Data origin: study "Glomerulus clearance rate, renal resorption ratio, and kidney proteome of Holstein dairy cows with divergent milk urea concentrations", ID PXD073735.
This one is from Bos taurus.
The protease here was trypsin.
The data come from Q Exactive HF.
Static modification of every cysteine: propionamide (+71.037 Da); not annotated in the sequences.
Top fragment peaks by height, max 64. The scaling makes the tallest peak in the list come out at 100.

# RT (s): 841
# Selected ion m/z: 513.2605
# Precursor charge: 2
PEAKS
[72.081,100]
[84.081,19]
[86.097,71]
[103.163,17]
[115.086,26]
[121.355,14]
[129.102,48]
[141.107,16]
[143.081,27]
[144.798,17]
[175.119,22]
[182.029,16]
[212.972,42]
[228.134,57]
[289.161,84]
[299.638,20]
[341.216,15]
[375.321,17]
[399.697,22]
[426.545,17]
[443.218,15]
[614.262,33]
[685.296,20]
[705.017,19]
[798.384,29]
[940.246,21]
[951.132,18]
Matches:
1. AGVLAGH[+15.9949]DNR 70%
Labelled peaks: 72.081 is imm. V; 289.161 is y2; 86.097 is imm. L/I; 228.134 is b3; 614.262 is y5; 798.384 is y7; 175.119 is y1; 399.697 is y7^2; 685.296 is y6; 341.216 is b4